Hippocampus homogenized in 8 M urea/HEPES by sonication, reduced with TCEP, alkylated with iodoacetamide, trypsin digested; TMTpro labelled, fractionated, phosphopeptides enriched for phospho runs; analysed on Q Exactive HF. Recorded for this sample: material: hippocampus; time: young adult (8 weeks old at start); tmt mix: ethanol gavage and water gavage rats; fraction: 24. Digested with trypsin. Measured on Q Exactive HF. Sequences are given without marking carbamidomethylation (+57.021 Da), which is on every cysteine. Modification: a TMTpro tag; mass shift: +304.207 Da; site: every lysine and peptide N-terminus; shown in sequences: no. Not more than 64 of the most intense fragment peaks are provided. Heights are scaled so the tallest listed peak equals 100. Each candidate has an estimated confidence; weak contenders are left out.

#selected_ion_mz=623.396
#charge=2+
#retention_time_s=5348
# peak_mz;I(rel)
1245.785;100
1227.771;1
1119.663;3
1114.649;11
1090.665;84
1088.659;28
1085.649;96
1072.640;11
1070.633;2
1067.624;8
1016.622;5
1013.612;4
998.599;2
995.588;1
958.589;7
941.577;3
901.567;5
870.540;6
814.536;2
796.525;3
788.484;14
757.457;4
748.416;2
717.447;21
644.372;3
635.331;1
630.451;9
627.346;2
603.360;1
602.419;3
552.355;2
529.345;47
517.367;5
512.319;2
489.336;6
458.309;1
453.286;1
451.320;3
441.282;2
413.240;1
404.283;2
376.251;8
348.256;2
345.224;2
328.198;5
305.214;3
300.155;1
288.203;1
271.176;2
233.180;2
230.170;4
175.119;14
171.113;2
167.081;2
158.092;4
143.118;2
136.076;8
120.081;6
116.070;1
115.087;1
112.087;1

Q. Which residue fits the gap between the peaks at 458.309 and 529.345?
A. Here the gap is 71.036, a match for alanine (A) with its residue mass of 71.037.

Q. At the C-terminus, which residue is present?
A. Arginine, written R.

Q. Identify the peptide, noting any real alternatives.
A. {"AILDALGLR": "99%"}

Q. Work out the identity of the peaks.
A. 112.087: Imm-R-NH3; 158.092: y1-NH3; 175.119: y1; 271.176: y2-NH3; 288.203: y2; 300.155: int(LDA); 305.214: tag ion; 328.198: y3-NH3; 345.224: y3; 348.256: a1; 376.251: b1; 413.240: int(ILDA); 441.282: y4-NH3; 458.309: y4; 489.336: b2; 512.319: y5-NH3; 529.345: y5; 602.419: b3; 627.346: y6-NH3; 644.372: y6; 717.447: b4; 757.457: y7; 788.484: b5; 870.540: y8; 901.567: b6; 958.589: b7; 1245.785: p

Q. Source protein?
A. Uncharacterized protein C6orf47 homolog (G4, Q6MG51), residues 203 to 211.

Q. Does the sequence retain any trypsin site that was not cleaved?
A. None were missed.